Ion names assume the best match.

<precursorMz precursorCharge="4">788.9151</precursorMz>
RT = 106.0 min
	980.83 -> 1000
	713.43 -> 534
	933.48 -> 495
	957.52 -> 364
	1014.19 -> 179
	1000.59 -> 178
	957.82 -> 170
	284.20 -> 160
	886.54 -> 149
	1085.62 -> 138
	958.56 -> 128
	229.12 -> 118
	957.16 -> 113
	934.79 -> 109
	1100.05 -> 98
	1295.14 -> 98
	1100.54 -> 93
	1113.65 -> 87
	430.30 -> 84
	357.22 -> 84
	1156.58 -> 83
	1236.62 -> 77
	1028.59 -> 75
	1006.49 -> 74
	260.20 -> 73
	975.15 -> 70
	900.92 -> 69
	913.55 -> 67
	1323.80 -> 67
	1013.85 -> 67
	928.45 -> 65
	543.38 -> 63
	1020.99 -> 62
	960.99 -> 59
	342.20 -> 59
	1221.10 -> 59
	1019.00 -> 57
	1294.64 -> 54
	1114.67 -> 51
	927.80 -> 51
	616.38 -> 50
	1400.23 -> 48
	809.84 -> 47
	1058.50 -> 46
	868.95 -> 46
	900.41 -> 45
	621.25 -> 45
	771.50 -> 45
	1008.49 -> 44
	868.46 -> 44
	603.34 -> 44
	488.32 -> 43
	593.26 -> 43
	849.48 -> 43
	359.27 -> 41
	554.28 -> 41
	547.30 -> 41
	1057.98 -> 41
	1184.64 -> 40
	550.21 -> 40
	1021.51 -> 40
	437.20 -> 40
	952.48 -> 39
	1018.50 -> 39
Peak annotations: 488.32 -> y4, 616.38 -> y5, 713.43 -> y6, 357.22 -> y6^2, 913.55 -> y8, 1000.59 -> y9, 1113.65 -> y10, 1323.80 -> y12, 849.48 -> y16^2, 1018.50 -> y19^2, 1100.05 -> y20^2, 1156.58 -> y21^2, 1221.10 -> y22^2, 1294.64 -> y23^2, 284.20 -> b3, 1019.00 -> y19^2 iso1, 1295.14 -> y23^2 iso1
Putative IDs:
1. LVAAPLFELYDNAPGYGPIISSLPQLLSR with a calcium ion in place of two protons (+37.947 Da) (unlocalised), 90%
Source protein: Cleavage and polyadenylation specificity factor subunit 5 (NUDT21, O43809); Location: 193-221; Taxon: Homo sapiens; Precursor neutral mass: 3151.631 Da

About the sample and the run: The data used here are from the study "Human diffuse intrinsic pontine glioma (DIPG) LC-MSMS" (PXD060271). Taxon: Homo sapiens. The sample: material: cells; extract: anti-Flag immunoprecipitation. Proteins were digested with trypsin. For these measurements the instrument was Q Exactive HF and fragmentation was done by HCD.